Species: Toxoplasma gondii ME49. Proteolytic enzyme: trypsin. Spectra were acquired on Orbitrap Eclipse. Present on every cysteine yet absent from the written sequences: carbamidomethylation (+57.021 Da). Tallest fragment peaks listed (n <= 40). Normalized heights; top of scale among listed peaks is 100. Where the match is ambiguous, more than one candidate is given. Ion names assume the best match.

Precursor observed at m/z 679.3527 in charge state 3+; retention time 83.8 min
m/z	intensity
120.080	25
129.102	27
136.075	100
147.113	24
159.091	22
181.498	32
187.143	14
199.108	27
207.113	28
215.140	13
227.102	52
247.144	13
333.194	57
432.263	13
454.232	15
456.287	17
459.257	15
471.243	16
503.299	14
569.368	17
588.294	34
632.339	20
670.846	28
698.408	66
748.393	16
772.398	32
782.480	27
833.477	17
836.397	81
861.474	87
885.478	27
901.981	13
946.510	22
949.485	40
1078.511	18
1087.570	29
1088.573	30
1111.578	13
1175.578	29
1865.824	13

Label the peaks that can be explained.
y1 (147.113) | y2 (333.194) | y3 (432.263) | y4 (503.299) | y5 (632.339) | y7 (836.397) | y8 (949.485) | y10 (1175.578) | y10(2+) (588.294) | b4 (456.287) | b5 (569.368) | b6 (698.408) | b7 (861.474) | b9 (1087.570) | y1-H2O (129.102) | y7-CH4SO (772.398) | y10-CH4SO (1111.578) | a7 (833.477) | int. PE-CO (199.108) | int. PE (227.102) | int. DIIE (471.243) | Y immonium (136.075) | W immonium (159.091) | b9 iso1 (1088.573)

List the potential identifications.
KVDIIEYPELGM[+15.9949]EAVWK (secure)

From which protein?
Fumarate hydratase (TGME49_267330, S8EVV6), residues 735 to 751.

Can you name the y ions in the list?
y1, y2, y3, y4, y5, y7, y8 and y10.

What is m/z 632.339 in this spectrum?
For m/z 632.339, the assignment is y5: the last 5 residues (EAVWK), charge 1+.

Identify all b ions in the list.
b4, b5, b6, b7 and b9.